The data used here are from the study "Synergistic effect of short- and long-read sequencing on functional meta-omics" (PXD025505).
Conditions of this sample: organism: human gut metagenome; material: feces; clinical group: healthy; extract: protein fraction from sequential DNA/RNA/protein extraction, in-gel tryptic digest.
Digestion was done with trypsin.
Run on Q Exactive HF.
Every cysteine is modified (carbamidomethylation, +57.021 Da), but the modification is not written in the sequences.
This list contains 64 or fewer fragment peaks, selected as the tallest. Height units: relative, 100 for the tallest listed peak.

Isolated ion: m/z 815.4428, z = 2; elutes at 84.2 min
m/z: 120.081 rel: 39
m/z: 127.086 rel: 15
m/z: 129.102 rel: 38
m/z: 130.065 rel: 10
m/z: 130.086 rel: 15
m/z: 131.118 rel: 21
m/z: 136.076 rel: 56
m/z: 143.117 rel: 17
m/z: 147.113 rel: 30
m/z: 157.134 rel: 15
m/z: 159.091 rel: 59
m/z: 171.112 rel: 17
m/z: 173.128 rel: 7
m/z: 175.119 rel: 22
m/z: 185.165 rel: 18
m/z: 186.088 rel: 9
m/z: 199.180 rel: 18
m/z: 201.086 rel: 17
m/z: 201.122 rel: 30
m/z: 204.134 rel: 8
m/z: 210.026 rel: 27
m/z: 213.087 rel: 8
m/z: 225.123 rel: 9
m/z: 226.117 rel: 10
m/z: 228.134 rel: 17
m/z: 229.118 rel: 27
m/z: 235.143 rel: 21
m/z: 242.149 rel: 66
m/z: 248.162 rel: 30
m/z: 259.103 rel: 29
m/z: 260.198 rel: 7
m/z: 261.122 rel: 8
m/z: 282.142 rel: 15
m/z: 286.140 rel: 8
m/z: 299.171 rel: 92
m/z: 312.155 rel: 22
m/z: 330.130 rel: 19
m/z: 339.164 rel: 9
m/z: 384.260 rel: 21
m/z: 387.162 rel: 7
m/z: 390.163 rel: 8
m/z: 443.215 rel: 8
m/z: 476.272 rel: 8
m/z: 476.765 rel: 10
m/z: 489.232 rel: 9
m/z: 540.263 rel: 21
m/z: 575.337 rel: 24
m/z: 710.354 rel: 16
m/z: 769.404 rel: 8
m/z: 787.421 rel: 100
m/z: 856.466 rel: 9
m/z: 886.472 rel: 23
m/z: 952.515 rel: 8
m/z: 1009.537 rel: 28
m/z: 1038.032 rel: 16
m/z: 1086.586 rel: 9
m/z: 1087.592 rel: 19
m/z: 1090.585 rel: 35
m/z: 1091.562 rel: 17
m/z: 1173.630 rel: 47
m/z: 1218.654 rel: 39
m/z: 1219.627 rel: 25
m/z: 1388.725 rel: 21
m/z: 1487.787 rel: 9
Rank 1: IQGIGAGFVPDVLDTK, probability 99%
Mods: none
Calculated mass: 1628.8774 Da
Mass error: -3.9 ppm
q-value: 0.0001
Neutral mass: 1628.871 Da
Ions assigned: 120.081 is imm. F, 129.102 is y1-H2O, 130.086 is y1-NH3, 147.113 is y1, 186.088 is int(GAG), 225.123 is b2-NH3, 228.134 is int(GIG), 242.149 is b2, 248.162 is y2, 282.142 is b3-NH3, 299.171 is b3, 312.155 is int(VPD), 443.215 is int(DVLD), 476.272 is y4, 540.263 is int(PDVLD), 575.337 is y5, 769.404 is y7-H2O, 787.421 is y7, 886.472 is y8, 1090.585 is y10, 1218.654 is y12, 1388.725 is y14